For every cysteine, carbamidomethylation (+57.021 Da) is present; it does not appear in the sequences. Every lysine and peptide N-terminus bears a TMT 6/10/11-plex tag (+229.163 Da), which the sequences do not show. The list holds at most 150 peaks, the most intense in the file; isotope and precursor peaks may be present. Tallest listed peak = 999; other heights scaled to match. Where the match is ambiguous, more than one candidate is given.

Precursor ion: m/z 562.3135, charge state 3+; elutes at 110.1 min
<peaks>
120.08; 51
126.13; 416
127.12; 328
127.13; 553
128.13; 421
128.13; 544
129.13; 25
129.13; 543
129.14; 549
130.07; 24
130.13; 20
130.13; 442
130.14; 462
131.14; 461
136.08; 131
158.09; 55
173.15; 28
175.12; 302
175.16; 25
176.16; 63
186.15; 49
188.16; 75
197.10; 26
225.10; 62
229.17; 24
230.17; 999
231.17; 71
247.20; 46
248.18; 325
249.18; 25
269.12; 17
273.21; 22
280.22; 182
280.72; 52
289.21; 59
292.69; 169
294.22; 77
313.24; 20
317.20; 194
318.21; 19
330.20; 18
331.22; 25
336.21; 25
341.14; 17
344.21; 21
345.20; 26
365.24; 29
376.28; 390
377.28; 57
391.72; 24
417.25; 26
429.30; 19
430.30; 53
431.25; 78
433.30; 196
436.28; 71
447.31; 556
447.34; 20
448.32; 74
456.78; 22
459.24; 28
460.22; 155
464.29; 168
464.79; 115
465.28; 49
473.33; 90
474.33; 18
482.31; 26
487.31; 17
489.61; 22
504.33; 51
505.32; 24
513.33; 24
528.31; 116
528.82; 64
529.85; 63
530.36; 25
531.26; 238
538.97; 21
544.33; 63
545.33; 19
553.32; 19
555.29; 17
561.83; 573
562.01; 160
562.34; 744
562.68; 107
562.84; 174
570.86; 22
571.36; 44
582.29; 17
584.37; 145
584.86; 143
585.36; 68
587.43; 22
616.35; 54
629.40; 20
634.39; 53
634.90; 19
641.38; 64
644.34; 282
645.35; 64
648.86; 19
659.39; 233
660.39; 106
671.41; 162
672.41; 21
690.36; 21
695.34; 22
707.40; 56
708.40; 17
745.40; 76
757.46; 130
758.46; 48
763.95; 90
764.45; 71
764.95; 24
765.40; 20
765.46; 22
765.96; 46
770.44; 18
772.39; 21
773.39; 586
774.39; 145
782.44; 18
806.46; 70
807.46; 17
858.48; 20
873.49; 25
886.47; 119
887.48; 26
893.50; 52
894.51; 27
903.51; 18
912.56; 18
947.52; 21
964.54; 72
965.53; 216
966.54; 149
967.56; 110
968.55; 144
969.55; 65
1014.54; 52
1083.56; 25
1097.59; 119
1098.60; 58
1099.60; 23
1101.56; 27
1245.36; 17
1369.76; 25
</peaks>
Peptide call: DDALELQSHAK
ID confidence: confident, 99%
Alternative assignments: none found
Modifications: only the fixed ones | Chemical formula: C67[13C]8H123N17[15N]2O24 | Calculated monoisotopic mass: 1683.9197 Da | Mass error: -0.6 ppm | Matched intensity: 55% | Backbone bonds with an ion: 10 of 10 | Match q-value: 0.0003 | Protein: A-kinase anchor protein 12 (AKAP12, Q02952) | Protein positions: 1317-1327 | Measured neutral mass: 1683.919 Da
Annotated peaks: reporter ion (126.13); reporter ion (127.12); reporter ion (127.13); reporter ion (128.13); reporter ion (128.13); reporter ion (129.13); reporter ion (129.13); reporter ion (129.14); reporter ion (130.13); reporter ion (130.13); reporter ion (130.14); reporter ion (131.14); intact tag (230.17); intact tag M+1 (231.17); y3++ (292.69); a1+ (317.20); a1+ M+1 (318.21); y4++ (336.21); b1+ (345.20); y1+ (376.28); y1+ M+1 (377.28); y5-NH3++ (391.72); y2-H2O+ (429.30); y2+ (447.31); y2+ M+1 (448.32); y6++ (456.78); b2+ (460.22); b3+ (531.26); y3+ (584.37); a4+ (616.35); b4+ (644.34); b4+ M+1 (645.35); y4+ (671.41); y4+ M+1 (672.41); a5+ (745.40); b5+ (773.39); b5+ M+1 (774.39); y5-NH3+ (782.44); a6+ (858.48); b6+ (886.47); b6+ M+1 (887.48); b7+ (1014.54); b8-H2O+ (1083.56); b8+ (1101.56)
Apparently also in the isolation window: KPQDQLVIER/3 at m/z 562.01, with y1+ (175.12); y3+ (417.25); y5+ (629.40); y6+ (757.46); y9+ (1097.59)

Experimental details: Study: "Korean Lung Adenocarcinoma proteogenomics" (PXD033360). The sample under study is from Homo sapiens. Conditions of this sample: material: lung tissue; clinical group: never-smoker lung adenocarcinoma without EGFR or ALK alteration; extract: tryptic peptides, high-pH reversed-phase fraction, global proteome; fraction: 21. Protease: trypsin. Instrument: Q Exactive (fragmentation by HCD).